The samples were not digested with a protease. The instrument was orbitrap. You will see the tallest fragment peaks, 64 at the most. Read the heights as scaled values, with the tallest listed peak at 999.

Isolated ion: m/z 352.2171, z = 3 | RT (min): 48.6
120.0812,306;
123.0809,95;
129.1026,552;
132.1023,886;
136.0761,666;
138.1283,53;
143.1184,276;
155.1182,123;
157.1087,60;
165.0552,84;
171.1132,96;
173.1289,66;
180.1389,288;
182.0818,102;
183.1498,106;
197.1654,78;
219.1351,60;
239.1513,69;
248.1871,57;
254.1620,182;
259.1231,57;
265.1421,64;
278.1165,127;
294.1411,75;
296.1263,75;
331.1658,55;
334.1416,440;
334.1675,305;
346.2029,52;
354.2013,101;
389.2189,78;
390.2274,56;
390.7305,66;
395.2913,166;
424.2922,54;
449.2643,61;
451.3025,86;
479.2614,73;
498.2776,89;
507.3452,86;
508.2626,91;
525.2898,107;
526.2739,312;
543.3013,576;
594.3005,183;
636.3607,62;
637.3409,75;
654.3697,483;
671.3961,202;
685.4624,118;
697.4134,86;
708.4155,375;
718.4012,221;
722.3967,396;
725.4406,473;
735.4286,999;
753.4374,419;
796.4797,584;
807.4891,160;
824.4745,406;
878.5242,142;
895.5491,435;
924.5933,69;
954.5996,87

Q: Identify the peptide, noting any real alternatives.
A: RPNGTKVAVL (confidence 0.99)

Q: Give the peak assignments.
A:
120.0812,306 none;
123.0809,95 none;
129.1026,552 none;
132.1023,886 y1;
136.0761,666 none;
138.1283,53 none;
143.1184,276 none;
155.1182,123 none;
157.1087,60 none;
165.0552,84 none;
171.1132,96 none;
173.1289,66 none;
180.1389,288 none;
182.0818,102 none;
183.1498,106 none;
197.1654,78 none;
219.1351,60 none;
239.1513,69 none;
248.1871,57 none;
254.1620,182 b2;
259.1231,57 none;
265.1421,64 none;
278.1165,127 none;
294.1411,75 none;
296.1263,75 none;
331.1658,55 none;
334.1416,440 none;
334.1675,305 none;
346.2029,52 none;
354.2013,101 none;
389.2189,78 none;
390.2274,56 none;
390.7305,66 none;
395.2913,166 none;
424.2922,54 none;
449.2643,61 none;
451.3025,86 none;
479.2614,73 none;
498.2776,89 a5;
507.3452,86 none;
508.2626,91 b5-H2O;
525.2898,107 none;
526.2739,312 b5;
543.3013,576 none;
594.3005,183 none;
636.3607,62 b6-H2O;
637.3409,75 b6-NH3;
654.3697,483 b6;
671.3961,202 none;
685.4624,118 none;
697.4134,86 none;
708.4155,375 none;
718.4012,221 none;
722.3967,396 none;
725.4406,473 a7;
735.4286,999 b7-H2O;
753.4374,419 b7;
796.4797,584 a8;
807.4891,160 none;
824.4745,406 b8;
878.5242,142 none;
895.5491,435 none;
924.5933,69 none;
954.5996,87 none

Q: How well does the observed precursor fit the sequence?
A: m/z (calc) = 352.2171; error = 0.0 ppm.